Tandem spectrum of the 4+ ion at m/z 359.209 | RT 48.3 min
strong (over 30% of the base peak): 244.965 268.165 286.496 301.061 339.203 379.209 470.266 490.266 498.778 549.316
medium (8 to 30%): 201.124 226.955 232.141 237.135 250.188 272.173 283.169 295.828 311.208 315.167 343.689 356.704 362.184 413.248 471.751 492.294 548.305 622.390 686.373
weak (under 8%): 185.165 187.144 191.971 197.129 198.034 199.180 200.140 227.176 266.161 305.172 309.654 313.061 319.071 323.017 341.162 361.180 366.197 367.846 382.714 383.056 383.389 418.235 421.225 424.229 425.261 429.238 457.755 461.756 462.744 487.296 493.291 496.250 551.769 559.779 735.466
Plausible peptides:
1. PGLAVGNLFHRPR - 99%
Modified residues: none
Molecular formula: C65H104N22O15
Share of listed intensity explained: 34%
Observed mass: 1432.807 Da
Peptide ends: one end was not made by the enzyme
Stretches of unproven order: P1-L3, H10-R11, P12-R13
Annotation: y2 +PR = 272.173, y4(2+) +HR = 283.169, y5(2+) +F = 356.704, y6(2+) +L = 413.248, y7(2+) +N = 470.266, y8(2+) +G = 498.778, y9(2+) +V = 548.305, b3 +PGL = 268.165, b4 +A = 339.203, y7-NH3(2+) = 461.756, y8-NH3(2+) = 490.266, a4 = 311.208

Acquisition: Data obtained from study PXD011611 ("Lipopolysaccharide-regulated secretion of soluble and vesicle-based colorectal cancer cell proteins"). The sample was taken from Homo sapiens. Recorded for this sample: health: colorectal cancer. enzyme=trypsin. Instrument: Q Exactive (fragmentation by HCD).